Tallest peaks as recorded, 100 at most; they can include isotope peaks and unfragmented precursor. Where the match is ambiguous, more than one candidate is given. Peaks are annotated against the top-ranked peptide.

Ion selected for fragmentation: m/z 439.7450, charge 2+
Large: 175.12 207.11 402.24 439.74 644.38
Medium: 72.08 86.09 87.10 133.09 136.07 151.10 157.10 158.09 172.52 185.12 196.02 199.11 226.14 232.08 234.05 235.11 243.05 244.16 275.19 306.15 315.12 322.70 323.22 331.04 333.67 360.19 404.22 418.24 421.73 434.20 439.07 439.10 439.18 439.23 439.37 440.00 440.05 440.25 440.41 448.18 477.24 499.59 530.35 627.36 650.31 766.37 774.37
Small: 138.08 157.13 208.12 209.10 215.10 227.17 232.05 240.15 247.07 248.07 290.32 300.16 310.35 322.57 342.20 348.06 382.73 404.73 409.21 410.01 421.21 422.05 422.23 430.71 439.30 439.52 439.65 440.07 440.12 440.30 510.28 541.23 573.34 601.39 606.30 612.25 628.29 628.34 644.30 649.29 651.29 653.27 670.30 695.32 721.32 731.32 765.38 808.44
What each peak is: y1 +R (175.12), y3 +QV (402.24), y4 +K[Carbamyl] (573.34), y5 +A (644.38), y5(2+) (322.70), y6(2+) +Y (404.22), b2 +AY (235.11), b4 +AK[Carbamyl] (477.24), y1-NH3 (158.09), y5-NH3 (627.36), a2 (207.11), p(2+) (439.74), V immonium (72.08), Y immonium (136.07)
Likeliest peptide: AYAK[Carbamyl]QVR
Estimated confidence: 0.90
Alternatives: none
Intensity explained: 38%; Bonds covered: 5 of 6; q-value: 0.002; Neutral mass: 877.475 Da

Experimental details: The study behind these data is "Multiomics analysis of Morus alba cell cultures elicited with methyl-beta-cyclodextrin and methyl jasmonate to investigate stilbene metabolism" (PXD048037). The sample was taken from Morus alba. Conditions of this sample: material: suspension culture cells; extract: total protein, phenol extraction, tryptic digest. The digesting enzyme was trypsin. Measured on 6550 iFunnel Q-TOF LC/MS (CID).